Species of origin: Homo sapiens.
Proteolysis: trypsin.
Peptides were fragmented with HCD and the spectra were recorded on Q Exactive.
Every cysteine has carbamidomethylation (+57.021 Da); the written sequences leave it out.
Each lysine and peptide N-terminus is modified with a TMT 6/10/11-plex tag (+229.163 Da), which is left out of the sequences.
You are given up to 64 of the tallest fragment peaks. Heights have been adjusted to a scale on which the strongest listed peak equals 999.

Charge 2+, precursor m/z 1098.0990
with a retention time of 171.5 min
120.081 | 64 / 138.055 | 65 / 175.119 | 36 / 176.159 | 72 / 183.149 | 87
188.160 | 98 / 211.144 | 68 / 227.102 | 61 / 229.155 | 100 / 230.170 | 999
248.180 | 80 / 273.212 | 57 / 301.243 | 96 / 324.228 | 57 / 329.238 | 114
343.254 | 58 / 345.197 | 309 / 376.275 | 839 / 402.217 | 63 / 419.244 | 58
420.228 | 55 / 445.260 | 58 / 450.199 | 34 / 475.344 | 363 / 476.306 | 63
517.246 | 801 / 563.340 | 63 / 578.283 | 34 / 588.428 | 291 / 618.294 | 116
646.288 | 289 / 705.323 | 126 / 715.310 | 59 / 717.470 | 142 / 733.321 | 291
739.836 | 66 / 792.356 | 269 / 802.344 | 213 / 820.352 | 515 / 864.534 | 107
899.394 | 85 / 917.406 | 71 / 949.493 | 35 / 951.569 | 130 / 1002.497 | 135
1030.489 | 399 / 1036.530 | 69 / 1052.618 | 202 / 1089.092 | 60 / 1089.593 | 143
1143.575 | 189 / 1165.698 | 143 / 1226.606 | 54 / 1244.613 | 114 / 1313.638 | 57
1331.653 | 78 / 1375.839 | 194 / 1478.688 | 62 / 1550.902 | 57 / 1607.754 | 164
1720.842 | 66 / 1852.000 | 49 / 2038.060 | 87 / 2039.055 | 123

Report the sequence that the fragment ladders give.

Precursor m/z 1098.0990 at 2+ works out to 2194.183 Da neutral mass.

y series, C-terminal residue first, counted from water plus a proton (19.018):
y1 376.275: +357.257 = K(+229.16)
y2 475.344: +99.069 = V
y3 588.428: +113.084 = L/I
y4 717.470: +129.042 = E
y5 864.534: +147.064 = F
y6 951.569: +87.035 = S
y7 1052.618: +101.049 = T
y8 1165.698: +113.080 = L/I
y10 1375.839: +210.141 = a gap that fits L/I + P (order open)
Last y ion to whole peptide (MH+): 819.35 = a stretch of undetermined residues

The b series goes from the N-terminus, and its starting value is a proton (1.007):
b1 345.197: +344.190 = D with the terminal +229.16
b2 402.217: +57.020 = G
b3 517.246: +115.029 = D
b4 646.288: +129.042 = E
b5 733.321: +87.033 = S
b6 820.352: +87.031 = S
b7 917.406: +97.054 = P
b8 1030.489: +113.083 = L/I
b9 1143.575: +113.086 = L/I
b10 1244.613: +101.038 = T
b11 1331.653: +87.040 = S
b13 1607.754: +276.101 = a gap that fits E + F (order open)
b14 1720.842: +113.088 = L/I
Final b -> MH+ less water: 456.34 = a gap that fits K(+229.16) + V (order open)

Peptide: DGDESSPILTSFELVK | calculated mass: 2194.177 Da. Telling L from I takes more than these masses.

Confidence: 0.99
Ion assignments: 376.275 = y1, 475.344 = y2, 588.428 = y3, 717.470 = y4, 864.534 = y5, 951.569 = y6, 1052.618 = y7, 1165.698 = y8, 1375.839 = y10, 345.197 = b1, 402.217 = b2, 517.246 = b3, 646.288 = b4, 733.321 = b5, 820.352 = b6, 917.406 = b7, 1030.489 = b8, 1143.575 = b9, 1244.613 = b10, 1331.653 = b11, 1607.754 = b13, 1720.842 = b14, 715.310 = b5-H2O, 802.344 = b6-H2O, 899.394 = b7-H2O, 1226.606 = b10-H2O, 1313.638 = b11-H2O, 618.294 = a4, 705.323 = a5, 792.356 = a6, 1002.497 = a8, 1089.092 = prec-H2O²⁺, 183.149 = internal PI-CO, 211.144 = internal PI, 324.228 = internal PIL, 120.081 = immonium F, 230.170 = intact tag, 1089.593 = prec-H2O²⁺+i